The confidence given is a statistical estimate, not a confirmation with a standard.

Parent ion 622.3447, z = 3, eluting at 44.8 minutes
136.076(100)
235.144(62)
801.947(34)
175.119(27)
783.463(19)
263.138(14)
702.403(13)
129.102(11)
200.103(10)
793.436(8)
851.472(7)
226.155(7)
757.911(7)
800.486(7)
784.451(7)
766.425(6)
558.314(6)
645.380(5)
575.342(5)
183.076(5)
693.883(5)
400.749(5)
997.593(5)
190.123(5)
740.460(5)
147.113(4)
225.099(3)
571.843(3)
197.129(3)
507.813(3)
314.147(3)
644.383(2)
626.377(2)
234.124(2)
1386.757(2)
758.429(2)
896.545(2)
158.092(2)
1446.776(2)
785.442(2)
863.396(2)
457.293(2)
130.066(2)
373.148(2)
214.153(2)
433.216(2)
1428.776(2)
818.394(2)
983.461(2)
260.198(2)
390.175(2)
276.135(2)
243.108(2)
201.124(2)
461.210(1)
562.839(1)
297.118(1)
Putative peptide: YVAQNFQTLPKPFRR (0.99)
Modified residues: none; Source protein: Histidine--tRNA ligase (hisS, N0B5Y4); Position in protein: 113-127
Fragment annotation: 136.076 (imm. Y), 158.092 (y1-NH3), 175.119 (y1), 200.103 (internal AQ), 226.155 (internal PK), 235.144 (a2), 243.108 (internal QN), 263.138 (b2), 276.135 (internal FQ), 314.147 (internal AQN), 390.175 (internal QNF), 400.749 (y6(2+)), 457.293 (y7(2+)), 507.813 (y8(2+)), 558.314 (y4-NH3), 562.839 (y9-H2O(2+)), 571.843 (y9(2+)), 575.342 (y4), 626.377 (internal PKPFR), 645.380 (y10(2+)), 693.883 (y11-NH3(2+)), 702.403 (y11(2+)), 757.911 (y12-NH3(2+)), 766.425 (y12(2+)), 783.463 (y6-NH3), 793.436 (y13-NH3(2+)), 800.486 (y6), 801.947 (y13(2+)), 851.472 (y14(2+)), 896.545 (y7-NH3), 997.593 (y8-NH3), 1386.757 (y11-NH3)

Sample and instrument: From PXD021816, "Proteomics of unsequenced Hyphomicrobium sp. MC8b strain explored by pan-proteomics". The specimen is from Hyphomicrobium sp. MC8b. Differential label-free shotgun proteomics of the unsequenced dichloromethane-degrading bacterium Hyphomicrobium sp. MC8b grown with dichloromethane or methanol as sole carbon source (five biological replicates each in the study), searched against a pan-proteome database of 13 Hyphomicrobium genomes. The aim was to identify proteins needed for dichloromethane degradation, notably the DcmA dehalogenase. Cleavage enzyme: trypsin. MS instrument: Q Exactive HF.